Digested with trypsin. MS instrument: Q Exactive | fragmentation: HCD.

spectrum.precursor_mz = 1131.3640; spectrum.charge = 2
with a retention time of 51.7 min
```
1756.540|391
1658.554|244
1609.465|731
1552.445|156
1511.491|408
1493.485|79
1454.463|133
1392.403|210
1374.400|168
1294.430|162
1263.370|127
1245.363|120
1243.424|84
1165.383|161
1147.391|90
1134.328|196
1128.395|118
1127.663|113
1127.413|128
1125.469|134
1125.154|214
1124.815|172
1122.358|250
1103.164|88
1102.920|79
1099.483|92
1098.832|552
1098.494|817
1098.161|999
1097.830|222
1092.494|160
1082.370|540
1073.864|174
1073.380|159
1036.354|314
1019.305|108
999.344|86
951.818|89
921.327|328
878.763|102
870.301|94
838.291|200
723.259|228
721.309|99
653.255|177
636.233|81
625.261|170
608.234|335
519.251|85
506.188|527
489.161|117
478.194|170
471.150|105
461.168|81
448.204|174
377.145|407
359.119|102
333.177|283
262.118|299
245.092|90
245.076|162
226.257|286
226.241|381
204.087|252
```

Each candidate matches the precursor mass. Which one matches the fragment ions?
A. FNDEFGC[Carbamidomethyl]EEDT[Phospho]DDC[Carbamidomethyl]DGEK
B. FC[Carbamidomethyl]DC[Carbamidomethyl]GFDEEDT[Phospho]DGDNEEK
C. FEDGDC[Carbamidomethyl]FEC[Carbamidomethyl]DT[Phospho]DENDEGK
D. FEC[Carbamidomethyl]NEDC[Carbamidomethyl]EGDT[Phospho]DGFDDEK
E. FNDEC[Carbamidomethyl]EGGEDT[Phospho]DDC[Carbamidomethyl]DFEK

A = FNDEFGC[Carbamidomethyl]EEDT[Phospho]DDC[Carbamidomethyl]DGEK. For the b and y ions, the match counts are 21 for A, 0 for B, 2 for C, 3 for D and 5 for E.

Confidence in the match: firm
Identified fragments: 333.177 (y3), 448.204 (y4), 608.234 (y5), 723.259 (y6), 838.291 (y7), 1019.305 (y8), 1134.328 (y9), 1263.370 (y10), 1392.403 (y11), 1552.445 (y12), 1609.465 (y13), 1756.540 (y14), 878.763 (y14++), 262.118 (b2), 377.145 (b3), 506.188 (b4), 653.255 (b5), 870.301 (b7), 999.344 (b8), 1128.395 (b9), 1243.424 (b10), 921.327 (y8-H3PO4), 1036.354 (y9-H3PO4), 1165.383 (y10-H3PO4), 1245.363 (y10-H2O), 1294.430 (y11-H3PO4), 1374.400 (y11-H2O), 1454.463 (y12-H3PO4), 1511.491 (y13-H3PO4), 1658.554 (y14-H3PO4), 951.818 (y16-H3PO4++), 245.092 (b2-NH3), 489.161 (b4-NH3), 636.233 (b5-NH3), 478.194 (a4), 625.261 (a5), 1082.370 (parent-H3PO4++), 1122.358 (parent-H2O++), 245.076 (int. DE), 359.119 (int. NDE)